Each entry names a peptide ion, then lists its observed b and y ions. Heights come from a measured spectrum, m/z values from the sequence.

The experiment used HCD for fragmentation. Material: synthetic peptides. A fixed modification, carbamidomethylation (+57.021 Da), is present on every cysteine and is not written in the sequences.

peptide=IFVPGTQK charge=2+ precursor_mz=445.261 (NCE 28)
147.1128 2 y1
261.1598 71 b2
265.6503 7 y5^2
275.1714 3 y2
315.1845 2 y6^2
360.2282 3 b3
376.2191 3 y3
433.2405 5 y4
530.2933 100 y5
629.3617 41 y6
776.4301 11 y7

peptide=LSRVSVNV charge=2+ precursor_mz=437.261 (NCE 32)
118.0863 37 y1
201.1234 6 b2
232.1292 27 y2
272.1661 5 b5^2
357.2245 18 b3
378.7218 3 b7^2
456.2929 9 b4
543.3250 72 b5
642.3933 94 b6
673.3992 4 y6
756.4363 100 b7
760.4312 17 y7

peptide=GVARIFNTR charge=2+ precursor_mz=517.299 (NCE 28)
157.0972 49 b2
175.1190 86 y1
228.1343 16 b3
276.1666 13 y2
379.7190 10 b7^2
384.2354 37 b4
390.2096 19 y3
430.2429 6 b8^2
439.2538 14 y7^2
497.3195 19 b5
537.2780 74 y4
644.3879 37 b6
650.3621 100 y5
758.4308 47 b7
859.4785 54 b8
877.5002 39 y7

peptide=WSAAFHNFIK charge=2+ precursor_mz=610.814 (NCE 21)
147.1128 41 y1
260.1969 13 y2
274.1186 44 b2
345.1557 21 b3
403.2214 3 y6^2
407.2653 6 y3
416.1928 24 b4
438.7400 5 y7^2
474.2585 100 y8^2
481.2194 6 b8^2
517.7745 67 y9^2
521.3082 21 y4
537.7614 8 b9^2
563.2612 10 b5
658.3671 54 y5
700.3202 19 b6
805.4355 63 y6
814.3631 5 b7
876.4727 52 y7
947.5098 90 y8
961.4315 13 b8
1034.5417 46 y9
1074.5156 49 b9

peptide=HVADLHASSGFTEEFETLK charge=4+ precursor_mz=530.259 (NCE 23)
147.1128 10 y1
237.1346 10 b2
260.1969 9 y2
319.1814 13 y5^2
337.1745 8 b6^2
361.2445 19 y3
372.6930 6 b7^2
408.5316 11 b12^3
416.2090 2 b8^2
423.1987 13 b4
448.2240 2 y7^2
451.5458 2 b13^3
459.7250 6 b9^2
488.2358 75 b10^2
490.2871 19 y4
498.7478 19 y8^2
536.2827 2 b5
561.7700 100 b11^2
604.2880 16 y16^3
612.2938 55 b12^2
637.3555 78 y5
673.3416 6 b6
676.8151 51 b13^2
741.3364 27 b14^2
744.3787 6 b7
766.3981 95 y6
895.4407 45 y7
996.4884 8 y8

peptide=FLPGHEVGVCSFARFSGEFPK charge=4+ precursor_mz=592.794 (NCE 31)
147.1128 7 y1
244.1656 25 y2
261.1598 19 b2
391.2340 5 y3
478.2274 1 y12^3
519.7720 2 y9^2
636.8222 8 y11^2
651.9807 30 y17^3
659.9807 2 b18^3
670.9879 9 y18^3
703.3388 100 y19^3
716.8375 14 y12^2
741.0335 1 y20^3
741.3544 5 b20^3
766.3718 5 y13^2
794.8824 21 y14^2
844.4167 16 y15^2
908.9380 14 y16^2
977.4674 2 y17^2
1005.9781 2 y18^2

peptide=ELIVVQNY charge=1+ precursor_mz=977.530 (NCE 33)
182.0812 11 y1
243.1339 69 b2
296.1241 19 y2
356.2180 100 b3
424.1827 12 y3
455.2864 51 b4
523.2511 4 y4
554.3548 10 b5
682.4134 2 b6

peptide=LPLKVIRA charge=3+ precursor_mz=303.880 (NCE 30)
211.1441 17 b2
246.1561 6 y2
293.7054 9 y5^2
350.2474 8 y6^2
359.2401 27 y3
398.7738 12 y7^2
458.3085 55 y4
586.4035 100 y5
699.4875 51 y6

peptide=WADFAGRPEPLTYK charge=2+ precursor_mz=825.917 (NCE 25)
147.1128 32 y1
258.1237 14 b2
310.1761 72 y2
373.1506 17 b3
411.2238 49 y3
520.2191 6 b4
564.2671 2 b10^2
566.3115 4 y10^2
591.2562 8 b5
620.8091 6 b11^2
621.3607 73 y5
639.8457 100 y11^2
671.3329 21 b12^2
697.3591 40 y12^2
732.8777 21 y13^2
752.8646 15 b13^2
804.3787 27 b7
847.4560 27 y7
1030.4741 70 b9
1060.5786 21 y9
1127.5269 4 b10
1131.6157 14 y10
1240.6110 34 b11
1278.6841 7 y11
1341.6586 54 b12
1393.7111 20 y12
1464.7482 6 y13
1504.7219 25 b13

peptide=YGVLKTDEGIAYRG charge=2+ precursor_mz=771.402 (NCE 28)
221.0921 20 b2
232.1404 2 y2
320.1605 74 b3
395.2037 4 y3
433.2445 17 b4
466.2408 13 y4
555.2829 31 y10^2
561.3395 7 b5
579.3250 3 y5
611.8250 42 y11^2
636.3464 19 y6
661.3591 13 y12^2
662.3872 7 b6
689.8699 22 y13^2
733.8856 6 b13^2
765.3890 29 y7
777.4141 12 b7
880.4159 30 y8
906.4567 6 b8
981.4636 100 y9
1076.5623 5 b10
1109.5586 61 y10
1222.6426 18 y11